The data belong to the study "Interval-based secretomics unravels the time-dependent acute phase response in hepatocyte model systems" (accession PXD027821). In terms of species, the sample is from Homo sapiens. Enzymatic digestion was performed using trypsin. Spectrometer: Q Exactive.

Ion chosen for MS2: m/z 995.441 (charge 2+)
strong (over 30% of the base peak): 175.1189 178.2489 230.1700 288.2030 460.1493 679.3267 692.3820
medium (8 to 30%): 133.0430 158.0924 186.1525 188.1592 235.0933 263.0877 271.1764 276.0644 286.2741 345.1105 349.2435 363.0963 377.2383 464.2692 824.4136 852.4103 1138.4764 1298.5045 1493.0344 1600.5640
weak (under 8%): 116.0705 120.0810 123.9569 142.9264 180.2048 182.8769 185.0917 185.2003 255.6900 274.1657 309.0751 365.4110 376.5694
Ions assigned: y1 +R = 175.1189 | y2 +L = 288.2030 | y5 +MME = 679.3267 | y9 = 1138.4764 | y10 +C(cam) = 1298.5045 | b1 +(tmt)-F = 377.2383 | b2 +S = 464.2692 | b4 +LD = 692.3820 | b5 +C(cam) = 852.4103 | y1-NH3 = 158.0924 | y2-NH3 = 271.1764 | a1 = 349.2435 | a5 = 824.4136 | internal-PS = 185.0917 | internal-MM-CO = 235.0933 | internal-MM = 263.0877 | internal-DC(cam) = 276.0644 | internal-SC(cam)D = 363.0963 | internal-DC(cam)PS = 460.1493 | immonium F = 120.0810 | immonium C(cam) = 133.0430 | whole tag = 230.1700
Candidate: (tmt)-FSLDC(cam)PSC(cam)DMMELR - confident
Modifications: a TMT 6/10/11-plex tag on the N-terminus, carbamidomethylation on C5 and carbamidomethylation on C8
Elemental formula: C79[13C]4H133N20[15N]O27S4
Theoretical neutral mass: 1988.8667 Da
Matched intensity: 71%
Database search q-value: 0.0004
Protein: Cell division cycle and apoptosis regulator protein 1 (CCAR1, Q8IX12)
Position in protein: 369-382
Species: Homo sapiens
Measured neutral mass: 1988.867 Da
Order not fixed by the main ion series: L3-D4, P6-D9, M10-E12